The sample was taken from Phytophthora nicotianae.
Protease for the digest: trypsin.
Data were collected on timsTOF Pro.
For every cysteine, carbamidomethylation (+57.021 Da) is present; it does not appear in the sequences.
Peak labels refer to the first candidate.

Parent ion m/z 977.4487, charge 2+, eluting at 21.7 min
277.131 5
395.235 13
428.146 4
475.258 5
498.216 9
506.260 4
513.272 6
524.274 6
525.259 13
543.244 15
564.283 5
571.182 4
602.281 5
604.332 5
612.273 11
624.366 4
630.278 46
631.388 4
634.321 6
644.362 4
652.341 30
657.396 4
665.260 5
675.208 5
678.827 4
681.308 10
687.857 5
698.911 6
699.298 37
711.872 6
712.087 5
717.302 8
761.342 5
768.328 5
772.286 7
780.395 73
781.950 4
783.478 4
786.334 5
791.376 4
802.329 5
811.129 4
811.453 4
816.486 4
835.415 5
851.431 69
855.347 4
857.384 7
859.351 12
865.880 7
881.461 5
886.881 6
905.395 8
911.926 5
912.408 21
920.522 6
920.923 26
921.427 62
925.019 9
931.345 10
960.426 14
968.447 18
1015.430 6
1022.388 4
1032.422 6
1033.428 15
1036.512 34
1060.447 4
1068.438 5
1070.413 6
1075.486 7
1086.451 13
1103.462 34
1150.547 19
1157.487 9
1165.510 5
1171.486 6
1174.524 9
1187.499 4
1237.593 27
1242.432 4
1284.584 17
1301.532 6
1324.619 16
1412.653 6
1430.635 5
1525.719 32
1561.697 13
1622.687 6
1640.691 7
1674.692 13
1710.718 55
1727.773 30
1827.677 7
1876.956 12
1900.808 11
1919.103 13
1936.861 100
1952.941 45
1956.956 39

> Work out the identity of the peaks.
395.235: y3 +FTK, 524.274: y4 +E, 652.341: y5 +Q, 780.395: y6 +Q, 851.431: y7 +A, 1036.512: y9 +NA, 1150.547: y10 +N, 1237.593: y11 +S, 1324.619: y12 +S, 1525.719: y14 +NS, 1640.691: y15 +D, 1727.773: y16 +S, 920.923: y17²⁺ +I, 543.244: b5, 630.278: b6 +S, 717.302: b7 +S, 1032.422: b10 +SNN, 1103.462: b11 +A, 1174.524: b12 +A, 1430.635: b14 +QQ, 506.260: y4-H2O, 634.321: y5-H2O, 1622.687: y15-H2O, 1710.718: y16-NH3, 911.926: y17-H2O²⁺, 912.408: y17-NH3²⁺, 612.273: b6-H2O, 699.298: b7-H2O, 786.334: b8-H2O, 1086.451: b11-NH3, 1157.487: b12-NH3, 602.281: a6, 968.447: prec-H2O²⁺

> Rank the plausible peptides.
[+42.0106]-AISDNSSSNNAAQQEFTK (confidence 0.99)

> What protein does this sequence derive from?
Uncharacterized protein (L914_15665, W2MQZ2), residues 2 to 19 (not unique: other genes encoding it, 1).